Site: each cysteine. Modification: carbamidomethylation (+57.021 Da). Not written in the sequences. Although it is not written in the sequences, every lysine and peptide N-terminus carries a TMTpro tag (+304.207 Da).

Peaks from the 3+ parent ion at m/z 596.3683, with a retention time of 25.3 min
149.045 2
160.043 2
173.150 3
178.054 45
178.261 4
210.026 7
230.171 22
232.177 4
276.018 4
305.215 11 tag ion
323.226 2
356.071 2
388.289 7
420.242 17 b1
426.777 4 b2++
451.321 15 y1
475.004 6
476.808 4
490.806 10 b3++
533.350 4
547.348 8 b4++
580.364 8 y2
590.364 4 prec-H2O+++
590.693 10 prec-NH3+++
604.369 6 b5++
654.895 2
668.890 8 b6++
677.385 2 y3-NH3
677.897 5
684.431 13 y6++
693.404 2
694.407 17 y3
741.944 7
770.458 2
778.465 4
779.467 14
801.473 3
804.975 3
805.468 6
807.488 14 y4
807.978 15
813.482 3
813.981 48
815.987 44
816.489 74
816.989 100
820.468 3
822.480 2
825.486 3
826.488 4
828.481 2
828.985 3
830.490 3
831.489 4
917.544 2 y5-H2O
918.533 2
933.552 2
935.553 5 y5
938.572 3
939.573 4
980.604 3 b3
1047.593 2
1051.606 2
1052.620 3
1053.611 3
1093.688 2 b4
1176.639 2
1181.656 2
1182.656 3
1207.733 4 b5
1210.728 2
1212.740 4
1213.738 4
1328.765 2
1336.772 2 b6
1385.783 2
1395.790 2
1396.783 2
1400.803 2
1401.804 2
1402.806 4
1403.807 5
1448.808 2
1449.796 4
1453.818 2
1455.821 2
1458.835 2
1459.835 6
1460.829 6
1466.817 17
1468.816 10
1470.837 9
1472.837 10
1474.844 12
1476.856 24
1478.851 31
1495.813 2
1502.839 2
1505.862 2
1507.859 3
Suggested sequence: DKQLNEK (prob. 99%)

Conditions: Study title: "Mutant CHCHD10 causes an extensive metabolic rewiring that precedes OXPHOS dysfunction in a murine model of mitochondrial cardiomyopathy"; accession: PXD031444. organism=Mus musculus. Sample conditions: material: heart. Protease used: trypsin. For these measurements the instrument was Orbitrap Fusion Lumos and fragmentation was done by HCD.